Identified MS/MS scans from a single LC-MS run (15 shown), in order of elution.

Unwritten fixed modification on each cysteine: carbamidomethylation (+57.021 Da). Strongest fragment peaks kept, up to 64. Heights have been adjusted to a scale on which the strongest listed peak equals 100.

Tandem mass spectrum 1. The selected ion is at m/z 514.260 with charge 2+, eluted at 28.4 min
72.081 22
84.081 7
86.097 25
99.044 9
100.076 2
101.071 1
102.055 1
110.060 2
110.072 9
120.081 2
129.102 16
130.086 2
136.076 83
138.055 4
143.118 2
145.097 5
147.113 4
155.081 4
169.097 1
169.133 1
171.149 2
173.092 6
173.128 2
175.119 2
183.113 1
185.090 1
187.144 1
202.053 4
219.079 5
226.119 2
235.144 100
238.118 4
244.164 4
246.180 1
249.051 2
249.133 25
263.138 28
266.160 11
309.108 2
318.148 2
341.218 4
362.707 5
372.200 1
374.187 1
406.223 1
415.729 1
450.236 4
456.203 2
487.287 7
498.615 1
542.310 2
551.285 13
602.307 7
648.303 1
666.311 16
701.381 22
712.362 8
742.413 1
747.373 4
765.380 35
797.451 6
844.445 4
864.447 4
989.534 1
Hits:
  YVVDTGM[Oxidation]VK | high, 99%
Matched peaks:
147.113,y1 +K
246.180,y2 +V
450.236,y4 +GM[Oxidation]
551.285,y5 +T
666.311,y6 +D
765.380,y7 +V
864.447,y8 +V
263.138,b2 +YV
129.102,y1-H2O
130.086,y1-NH3
487.287,y5-CH4SO
648.303,y6-H2O
701.381,y7-CH4SO
747.373,y7-H2O
374.187,y7-H2O 2+
235.144,a2
72.081,imm. V
84.081,imm. K-NH3
136.076,imm. Y

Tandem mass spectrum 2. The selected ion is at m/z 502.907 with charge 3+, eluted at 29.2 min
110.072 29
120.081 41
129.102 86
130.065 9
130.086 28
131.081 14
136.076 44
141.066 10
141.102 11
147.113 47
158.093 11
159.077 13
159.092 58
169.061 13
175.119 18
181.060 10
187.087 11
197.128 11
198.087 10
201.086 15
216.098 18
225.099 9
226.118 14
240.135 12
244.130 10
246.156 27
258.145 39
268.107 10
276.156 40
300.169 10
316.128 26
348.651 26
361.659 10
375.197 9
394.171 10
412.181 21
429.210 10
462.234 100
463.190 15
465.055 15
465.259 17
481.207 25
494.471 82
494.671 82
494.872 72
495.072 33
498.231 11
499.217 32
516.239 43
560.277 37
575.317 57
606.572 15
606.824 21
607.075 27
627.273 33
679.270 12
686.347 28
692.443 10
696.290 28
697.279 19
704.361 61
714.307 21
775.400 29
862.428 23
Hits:
  EGDKSQSAEIWEK | high, 99%
Matched peaks:
147.113,y1 +K
276.156,y2 +E
462.234,y3 +W
575.317,y4 +I
704.361,y5 +E
775.400,y6 +A
862.428,y7 +S
129.102,y1-H2O
130.086,y1-NH3
258.145,y2-H2O
686.347,y5-H2O
169.061,b2-H2O
412.181,b4-H2O
499.217,b5-H2O
627.273,b6-H2O
714.307,b7-H2O
159.077,a2
429.210,int EIW
159.092,imm. W

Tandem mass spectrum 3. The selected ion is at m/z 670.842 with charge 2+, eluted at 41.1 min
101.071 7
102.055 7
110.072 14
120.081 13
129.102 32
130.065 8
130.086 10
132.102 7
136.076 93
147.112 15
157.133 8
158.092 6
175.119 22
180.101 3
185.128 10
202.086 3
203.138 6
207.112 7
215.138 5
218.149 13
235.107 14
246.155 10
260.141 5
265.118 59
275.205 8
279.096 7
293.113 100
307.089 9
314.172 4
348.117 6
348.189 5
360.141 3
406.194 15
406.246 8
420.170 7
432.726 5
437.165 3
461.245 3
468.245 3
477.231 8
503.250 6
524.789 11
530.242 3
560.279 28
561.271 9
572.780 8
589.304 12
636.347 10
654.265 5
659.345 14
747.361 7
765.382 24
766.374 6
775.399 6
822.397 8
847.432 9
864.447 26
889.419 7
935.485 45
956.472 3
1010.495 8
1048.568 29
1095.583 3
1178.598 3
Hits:
  YEIAVETEMKK | high, 99%
Matched peaks:
147.112,y1 +K
275.205,y2 +K
406.246,y3 +M
636.347,y5 +TE
765.382,y6 +E
864.447,y7 +V
432.726,y7 2+
935.485,y8 +A
468.245,y8 2+
1048.568,y9 +I
524.789,y9 2+
589.304,y10 2+ +E
293.113,b2 +YE
406.194,b3 +I
477.231,b4 +A
129.102,y1-H2O
130.086,y1-NH3
747.361,y6-H2O
847.432,y7-NH3
265.118,a2
157.133,int IA-CO
185.128,int IA
260.141,int MK
314.172,int EIA
360.141,int ETE
102.055,imm. E
136.076,imm. Y

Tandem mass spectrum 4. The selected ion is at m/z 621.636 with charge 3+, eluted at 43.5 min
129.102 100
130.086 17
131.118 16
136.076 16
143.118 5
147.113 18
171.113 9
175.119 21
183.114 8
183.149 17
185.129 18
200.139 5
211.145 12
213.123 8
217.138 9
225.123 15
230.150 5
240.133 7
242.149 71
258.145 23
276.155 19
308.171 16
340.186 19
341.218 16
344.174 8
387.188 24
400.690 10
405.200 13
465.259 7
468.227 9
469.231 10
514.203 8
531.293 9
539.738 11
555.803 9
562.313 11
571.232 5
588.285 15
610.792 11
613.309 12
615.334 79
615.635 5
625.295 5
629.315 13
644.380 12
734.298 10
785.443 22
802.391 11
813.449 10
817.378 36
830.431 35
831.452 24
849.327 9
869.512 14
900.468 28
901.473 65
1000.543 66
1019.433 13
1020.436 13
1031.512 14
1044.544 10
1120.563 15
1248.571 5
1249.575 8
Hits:
  TKDNFHGYN[Deamidated]GIPIEEK | high, 99%
Matched peaks:
147.113,y1 +K
276.155,y2 +E
405.200,y3 +E
615.334,y5 +PI
308.171,y5 2+
785.443,y7 +GI
900.468,y8 +N[Deamidated]
1120.563,y10 +GY
629.315,y11 2+ +H
817.378,y14 2+ +DNF
230.150,b2 +TK
400.690,b7 2+
539.738,b9 2+ +YN[Deamidated]
1248.571,b11 +GI
129.102,y1-H2O
130.086,y1-NH3
258.145,y2-H2O
387.188,y3-H2O
213.123,b2-NH3
588.285,b5-H2O
615.635,precursor-H2O 3+
340.186,int PIE
469.231,int PIEE
514.203,int DNFH
136.076,imm. Y

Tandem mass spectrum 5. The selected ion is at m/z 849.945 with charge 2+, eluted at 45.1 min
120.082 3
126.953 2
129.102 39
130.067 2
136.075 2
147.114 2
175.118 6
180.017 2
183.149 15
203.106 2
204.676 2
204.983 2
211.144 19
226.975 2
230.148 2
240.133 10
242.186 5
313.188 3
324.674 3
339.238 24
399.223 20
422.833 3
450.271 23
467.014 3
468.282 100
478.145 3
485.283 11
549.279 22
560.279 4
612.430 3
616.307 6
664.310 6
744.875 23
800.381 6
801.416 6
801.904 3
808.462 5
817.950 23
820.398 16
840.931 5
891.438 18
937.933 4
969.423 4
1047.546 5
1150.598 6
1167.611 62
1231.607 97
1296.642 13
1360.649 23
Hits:
  PLKEPSGVAGVDGM[Oxidation]LGR | high, 99%
Matched peaks:
175.118,y1 +R
549.279,y5
664.310,y6 +D
820.398,y8 +GV
891.438,y9 +A
1231.607,y13
616.307,y13 2+
1360.649,y14 +E
744.875,y15 2+ +K
801.416,y16 2+ +L
211.144,b2 +PL
339.238,b3 +K
468.282,b4 +E
808.462,b8
1150.598,b12
485.283,y5-CH4SO
1167.611,y13-CH4SO
450.271,b4-H2O
183.149,a2
817.950,precursor-CH4SO 2+
840.931,precursor-H2O 2+
242.186,int LK

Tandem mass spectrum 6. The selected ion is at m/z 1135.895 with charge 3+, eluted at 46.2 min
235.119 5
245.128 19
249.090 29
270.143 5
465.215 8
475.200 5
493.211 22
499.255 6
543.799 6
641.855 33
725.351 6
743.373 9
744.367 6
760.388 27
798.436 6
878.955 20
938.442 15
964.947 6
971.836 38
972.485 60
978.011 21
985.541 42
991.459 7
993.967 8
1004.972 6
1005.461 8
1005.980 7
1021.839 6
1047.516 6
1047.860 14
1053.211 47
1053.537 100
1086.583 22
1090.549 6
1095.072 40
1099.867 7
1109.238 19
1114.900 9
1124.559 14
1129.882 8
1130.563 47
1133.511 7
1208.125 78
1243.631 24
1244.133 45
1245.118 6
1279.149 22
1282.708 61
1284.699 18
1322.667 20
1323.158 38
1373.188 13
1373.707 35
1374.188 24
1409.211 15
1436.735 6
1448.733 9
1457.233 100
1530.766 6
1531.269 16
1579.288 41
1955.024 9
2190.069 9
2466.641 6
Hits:
  M[Oxidation]TPFPATSAAPEPHPSTSTAQPVTPKPTSQATR | fairly high, 90%
Matched peaks:
760.388,y7
985.541,y9 +PK
1086.583,y10 +T
543.799,y10 2+
1282.708,y12 +PV
641.855,y12 2+
1955.024,y19
978.011,y19 2+
1095.072,y21 2+ +PH
1208.125,y23 2+ +PE
1243.631,y24 2+ +A
1279.149,y25 2+ +A
1322.667,y26 2+ +S
1373.188,y27 2+ +T
1457.233,y29 2+ +PA
1530.766,y30 2+ +F
1579.288,y31 2+ +P
249.090,b2 +M[Oxidation]T
493.211,b4 +PF
991.459,b10
743.373,y7-NH3
1448.733,y29-NH3 2+
475.200,b4-H2O
465.215,a4
1129.882,precursor-H2O 3+
235.119,int PH
245.128,int PF
270.143,int PAT
1244.133,y24 2+ iso1
1323.158,y26 2+ iso1
1531.269,y30 2+ iso1

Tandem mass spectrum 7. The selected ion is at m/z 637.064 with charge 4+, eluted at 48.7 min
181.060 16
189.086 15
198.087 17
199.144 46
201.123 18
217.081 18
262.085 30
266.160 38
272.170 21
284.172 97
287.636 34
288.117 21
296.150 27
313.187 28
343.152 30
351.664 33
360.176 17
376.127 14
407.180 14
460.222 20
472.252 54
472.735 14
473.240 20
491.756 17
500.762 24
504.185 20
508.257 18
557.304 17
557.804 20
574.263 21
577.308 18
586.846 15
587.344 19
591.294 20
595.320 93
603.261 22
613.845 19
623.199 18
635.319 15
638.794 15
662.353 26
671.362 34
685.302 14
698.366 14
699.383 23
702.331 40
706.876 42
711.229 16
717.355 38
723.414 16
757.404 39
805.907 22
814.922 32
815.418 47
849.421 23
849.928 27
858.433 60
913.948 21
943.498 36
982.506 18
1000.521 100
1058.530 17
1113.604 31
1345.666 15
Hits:
  VVNM[Oxidation]NQQSDTADLLGGYKPVDHK | high, 99%
Matched peaks:
284.172,y2 +HK
595.320,y5 +PVD
723.414,y6 +K
943.498,y8 +GY
472.252,y8 2+
1000.521,y9 +G
500.762,y9 2+
1113.604,y10 +L
557.304,y10 2+
613.845,y11 2+ +L
671.362,y12 2+ +D
706.876,y13 2+ +A
757.404,y14 2+ +T
814.922,y15 2+ +D
858.433,y16 2+ +S
199.144,b2 +VV
313.187,b3 +N
460.222,b4 +M[Oxidation]
574.263,b5 +N
266.160,y2-H2O
577.308,y5-H2O
982.506,y9-H2O
491.756,y9-H2O 2+
662.353,y12-H2O 2+
698.366,y13-NH3 2+
805.907,y15-H2O 2+
849.421,y16-H2O 2+
913.948,y17-NH3 2+
685.302,b6-NH3
189.086,int DT-CO
217.081,int DT
262.085,int NM[Oxidation]
288.117,int DTA
376.127,int NM[Oxidation]N
504.185,int NM[Oxidation]NQ
557.804,y10 2+ iso1
815.418,y15 2+ iso1
849.928,y16-H2O 2+ iso1

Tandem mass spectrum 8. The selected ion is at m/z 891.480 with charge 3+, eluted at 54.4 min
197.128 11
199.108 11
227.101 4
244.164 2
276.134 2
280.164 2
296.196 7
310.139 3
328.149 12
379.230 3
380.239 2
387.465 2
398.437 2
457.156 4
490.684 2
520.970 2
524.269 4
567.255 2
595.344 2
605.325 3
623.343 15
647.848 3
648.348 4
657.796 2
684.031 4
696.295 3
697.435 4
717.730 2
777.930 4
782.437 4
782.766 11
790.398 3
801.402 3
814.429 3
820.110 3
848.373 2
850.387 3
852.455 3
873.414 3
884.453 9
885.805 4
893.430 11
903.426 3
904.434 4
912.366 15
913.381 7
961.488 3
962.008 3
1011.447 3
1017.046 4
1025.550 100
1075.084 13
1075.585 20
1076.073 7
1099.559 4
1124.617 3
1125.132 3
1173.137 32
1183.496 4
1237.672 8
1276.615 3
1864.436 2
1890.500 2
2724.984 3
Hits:
  TPEPVVPTAPELRPSTSTDRPVTPK | fairly high, 90%
Matched peaks:
244.164,y2 +PK
697.435,y6
777.930,y14 2+
1025.550,y19 2+
1075.084,y20 2+ +V
1124.617,y21 2+ +V
1173.137,y22 2+ +P
782.437,y22 3+
1237.672,y23 2+ +E
199.108,b2 +TP
328.149,b3 +E
524.269,b5 +PV
623.343,b6 +V
1017.046,y19-NH3 2+
310.139,b3-H2O
605.325,b6-H2O
595.344,a6
885.805,precursor-NH3 3+
197.128,int PV
227.101,int PE
296.196,int PVV
1075.585,y20 2+ iso1

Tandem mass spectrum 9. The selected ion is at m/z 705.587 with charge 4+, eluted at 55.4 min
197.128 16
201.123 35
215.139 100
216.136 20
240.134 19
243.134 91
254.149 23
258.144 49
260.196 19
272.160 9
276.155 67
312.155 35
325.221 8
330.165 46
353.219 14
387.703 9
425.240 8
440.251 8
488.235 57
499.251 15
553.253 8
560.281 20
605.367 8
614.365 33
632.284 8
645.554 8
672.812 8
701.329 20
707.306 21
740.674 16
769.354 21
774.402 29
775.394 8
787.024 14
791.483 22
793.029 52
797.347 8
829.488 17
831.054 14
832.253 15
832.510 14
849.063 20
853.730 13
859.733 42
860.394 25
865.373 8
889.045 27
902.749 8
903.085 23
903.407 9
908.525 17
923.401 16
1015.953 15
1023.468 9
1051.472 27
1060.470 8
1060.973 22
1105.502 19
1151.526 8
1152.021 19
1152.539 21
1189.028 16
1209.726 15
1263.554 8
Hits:
  LESIASVFKDHAEEGTSEDGTKPDEK | fairly high, 90%
Matched peaks:
276.155,y2 +EK
488.235,y4 +PD
774.402,y7 +GTK
387.703,y7 2+
1105.502,y10 +SED
553.253,y10 2+
1263.554,y12 +GT
632.284,y12 2+
865.373,y16 2+
1060.470,y19 2+ +FKD
769.354,y21 3+ +SV
1189.028,y22 2+ +A
793.029,y22 3+
859.733,y24 3+ +SI
902.749,y25 3+ +E
243.134,b2 +LE
330.165,b3 +S
1023.468,b19 2+
258.144,y2-H2O
1051.472,y19-H2O 2+
312.155,b3-H2O
425.240,b4-H2O
215.139,a2
701.329,precursor-NH3 4+
201.123,int SI
254.149,int SIA-H2O
272.160,int SIA
903.085,y25 3+ iso1

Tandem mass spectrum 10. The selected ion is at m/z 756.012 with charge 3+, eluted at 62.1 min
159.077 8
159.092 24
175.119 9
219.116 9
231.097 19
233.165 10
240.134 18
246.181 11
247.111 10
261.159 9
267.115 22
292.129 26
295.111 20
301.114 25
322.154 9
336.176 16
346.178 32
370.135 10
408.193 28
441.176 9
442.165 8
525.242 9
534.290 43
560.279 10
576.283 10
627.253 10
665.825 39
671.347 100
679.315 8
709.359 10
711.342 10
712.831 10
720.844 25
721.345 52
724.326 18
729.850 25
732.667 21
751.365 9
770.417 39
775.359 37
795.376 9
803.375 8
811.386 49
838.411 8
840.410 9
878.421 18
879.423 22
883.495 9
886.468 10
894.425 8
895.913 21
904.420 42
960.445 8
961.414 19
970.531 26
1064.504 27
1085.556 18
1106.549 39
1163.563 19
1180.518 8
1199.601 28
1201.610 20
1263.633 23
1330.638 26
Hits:
  ASN[Deamidated]GQWYQMNDSLVHSSNVK | fairly high, 90%
  ASNGQ[Deamidated]WYQMNDSLVHSSNVK | very low, 10%
The fragments leave the site open.
Matched peaks for the leading candidate:
246.181,y2 +VK
534.290,y5 +SSN
671.347,y6 +H
336.176,y6 2+
770.417,y7 +V
883.495,y8 +L
970.531,y9 +S
1085.556,y10 +D
1199.601,y11 +N
1330.638,y12 +M
665.825,y12 2+
729.850,y13 2+ +Q
811.386,y14 2+ +Y
904.420,y15 2+ +W
159.077,b2 +AS
720.844,y13-H2O 2+
721.345,y13-NH3 2+
895.913,y15-NH3 2+
441.176,b5-H2O
627.253,b6-H2O
292.129,int YQ
301.114,int N[Deamidated]GQ
159.092,imm. W

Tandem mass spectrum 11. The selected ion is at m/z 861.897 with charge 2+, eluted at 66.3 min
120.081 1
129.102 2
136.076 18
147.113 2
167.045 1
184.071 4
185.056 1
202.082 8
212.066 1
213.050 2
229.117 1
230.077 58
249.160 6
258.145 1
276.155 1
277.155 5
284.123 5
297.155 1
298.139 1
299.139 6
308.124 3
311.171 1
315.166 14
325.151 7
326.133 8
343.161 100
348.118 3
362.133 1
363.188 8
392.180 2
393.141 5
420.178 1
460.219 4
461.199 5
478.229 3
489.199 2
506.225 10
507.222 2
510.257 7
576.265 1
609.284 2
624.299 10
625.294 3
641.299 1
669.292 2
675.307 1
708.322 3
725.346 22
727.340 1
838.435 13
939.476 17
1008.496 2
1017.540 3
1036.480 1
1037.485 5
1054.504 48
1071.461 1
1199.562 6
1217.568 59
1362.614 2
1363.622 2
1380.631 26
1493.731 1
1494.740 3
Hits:
  NDLYYN[Deamidated]TITNFSEK | high, 99%
Matched peaks:
147.113,y1 +K
276.155,y2 +E
363.188,y3 +S
510.257,y4 +F
624.299,y5 +N
725.346,y6 +T
838.435,y7 +I
939.476,y8 +T
1054.504,y9 +N[Deamidated]
1217.568,y10 +Y
609.284,y10 2+
1380.631,y11 +Y
230.077,b2 +ND
343.161,b3 +L
506.225,b4 +Y
669.292,b5 +Y
129.102,y1-H2O
258.145,y2-H2O
708.322,y6-NH3
1037.485,y9-NH3
1199.562,y10-H2O
1362.614,y11-H2O
212.066,b2-H2O
213.050,b2-NH3
325.151,b3-H2O
326.133,b3-NH3
489.199,b4-NH3
202.082,a2
315.166,a3
478.229,a4
229.117,int DL
249.160,int LY-CO
277.155,int LY
392.180,int DLY
120.081,imm. F
136.076,imm. Y
1363.622,y11-H2O iso1

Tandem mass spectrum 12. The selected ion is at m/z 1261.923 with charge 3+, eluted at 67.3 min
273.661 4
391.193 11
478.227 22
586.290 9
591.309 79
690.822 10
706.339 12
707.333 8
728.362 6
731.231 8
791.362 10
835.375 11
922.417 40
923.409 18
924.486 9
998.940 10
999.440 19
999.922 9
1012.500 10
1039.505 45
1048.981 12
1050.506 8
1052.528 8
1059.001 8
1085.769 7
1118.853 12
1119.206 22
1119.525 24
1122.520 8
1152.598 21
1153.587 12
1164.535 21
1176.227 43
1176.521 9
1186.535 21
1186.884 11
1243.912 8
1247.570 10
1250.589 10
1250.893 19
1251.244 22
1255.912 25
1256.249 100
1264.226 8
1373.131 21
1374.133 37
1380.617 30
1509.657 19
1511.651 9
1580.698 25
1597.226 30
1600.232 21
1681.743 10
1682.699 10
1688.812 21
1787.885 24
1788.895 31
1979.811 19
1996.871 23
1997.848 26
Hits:
  SGIGDRPLQDLSNTSFVSNNTAESENKSEDLSSER | high, 99%
Matched peaks:
391.193,y3 +SER
478.227,y4 +S
591.309,y5 +L
706.339,y6 +D
835.375,y7 +E
922.417,y8 +S
1050.506,y9 +K
1164.535,y10 +N
1380.617,y12 +SE
690.822,y12 2+
1509.657,y13 +E
1580.698,y14 +A
1681.743,y15 +T
1996.871,y18 +SNN
998.940,y18 2+
1373.131,y25 2+
586.290,b6
924.486,b9 +PLQ
1039.505,b10 +D
1152.598,b11 +L
1688.812,b16
1787.885,b17 +V
1597.226,b30 2+
1979.811,y18-NH3
1255.912,precursor-H2O 3+
1256.249,precursor-NH3 3+
999.440,y18 2+ iso1
1788.895,b17 iso1

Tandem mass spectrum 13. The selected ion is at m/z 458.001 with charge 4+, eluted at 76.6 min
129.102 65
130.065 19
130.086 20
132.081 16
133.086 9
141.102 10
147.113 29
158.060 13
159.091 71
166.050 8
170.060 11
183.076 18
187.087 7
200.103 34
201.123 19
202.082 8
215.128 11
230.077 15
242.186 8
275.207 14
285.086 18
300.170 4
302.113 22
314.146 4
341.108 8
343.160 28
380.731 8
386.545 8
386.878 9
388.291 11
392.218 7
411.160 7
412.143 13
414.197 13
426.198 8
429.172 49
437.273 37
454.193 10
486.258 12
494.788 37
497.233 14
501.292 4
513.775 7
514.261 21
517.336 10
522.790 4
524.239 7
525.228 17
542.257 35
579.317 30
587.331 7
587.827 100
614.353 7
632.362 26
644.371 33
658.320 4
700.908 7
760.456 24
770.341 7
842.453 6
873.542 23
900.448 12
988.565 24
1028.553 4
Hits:
  AQNDLIWN[Deamidated]IKDELKK | high, 99%
Matched peaks:
147.113,y1 +K
275.207,y2 +K
388.291,y3 +L
517.336,y4 +E
632.362,y5 +D
760.456,y6 +K
380.731,y6 2+
873.542,y7 +I
437.273,y7 2+
988.565,y8 +N[Deamidated]
494.788,y8 2+
587.827,y9 2+ +W
392.218,y9 3+
644.371,y10 2+ +I
700.908,y11 2+ +L
200.103,b2 +AQ
314.146,b3 +N
429.172,b4 +D
542.257,b5 +L
129.102,y1-H2O
130.086,y1-NH3
614.353,y5-H2O
579.317,y9-NH3 2+
183.076,b2-NH3
411.160,b4-H2O
412.143,b4-NH3
524.239,b5-H2O
525.228,b5-NH3
514.261,a5
202.082,int ND-CO
230.077,int ND
242.186,int IK
300.170,int IW
302.113,int WN[Deamidated]
343.160,int NDL
486.258,int IKDE
159.091,imm. W

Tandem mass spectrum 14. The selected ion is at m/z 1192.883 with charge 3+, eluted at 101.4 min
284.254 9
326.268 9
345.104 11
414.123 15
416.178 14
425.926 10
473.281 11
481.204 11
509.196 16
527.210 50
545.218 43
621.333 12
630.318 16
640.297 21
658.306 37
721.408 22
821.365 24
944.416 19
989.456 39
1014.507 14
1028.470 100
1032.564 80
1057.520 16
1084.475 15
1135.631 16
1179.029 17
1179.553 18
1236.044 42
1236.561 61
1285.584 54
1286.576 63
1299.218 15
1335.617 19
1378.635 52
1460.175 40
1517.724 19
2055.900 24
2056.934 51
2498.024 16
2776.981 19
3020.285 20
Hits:
  N[Deamidated]GDGSLLYSVVNTAEPDADEEETHPVDLSSLSSK | fairly high, 90%
Matched peaks:
721.408,y7
1032.564,y10 +PVD
2055.900,y19
1028.470,y19 2+
1179.029,y22 2+ +TAE
1236.044,y23 2+ +N
1285.584,y24 2+ +V
1378.635,y26 2+ +SV
1460.175,y27 2+ +Y
345.104,b4
545.218,b6 +SL
658.306,b7 +L
821.365,b8 +Y
1084.475,y20-NH3 2+
414.123,b5-H2O
527.210,b6-H2O
640.297,b7-H2O
989.456,b10-H2O
416.178,int NTAE

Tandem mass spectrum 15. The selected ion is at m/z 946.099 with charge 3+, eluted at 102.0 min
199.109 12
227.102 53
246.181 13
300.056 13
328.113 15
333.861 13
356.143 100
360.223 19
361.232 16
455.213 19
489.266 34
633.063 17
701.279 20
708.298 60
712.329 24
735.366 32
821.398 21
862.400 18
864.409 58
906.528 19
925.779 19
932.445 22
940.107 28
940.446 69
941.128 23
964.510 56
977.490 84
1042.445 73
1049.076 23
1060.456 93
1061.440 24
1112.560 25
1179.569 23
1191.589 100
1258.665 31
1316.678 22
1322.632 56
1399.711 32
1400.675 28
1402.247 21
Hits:
  ESEKQQDSQPEEVMDVLEM[Oxidation]VENVK | fairly high, 90%
Matched peaks:
246.181,y2 +VK
360.223,y3 +N
489.266,y4 +E
735.366,y6 +M[Oxidation]V
864.409,y7 +E
977.490,y8 +L
1191.589,y10 +DV
1322.632,y11 +M
1060.456,b9
708.298,b12 2+ +PEE
328.113,b3-H2O
712.329,b6-H2O
1042.445,b9-H2O
940.107,precursor-H2O 3+
199.109,int PE-CO
227.102,int PE
356.143,int PEE
455.213,int PEEV
701.279,int PEEVMD
940.446,precursor-H2O 3+ iso1

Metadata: The sample was prepared from Homo sapiens. Conditions of this sample: method: label-free. Enzymatic digestion was performed using trypsin. Fragmentation method: HCD.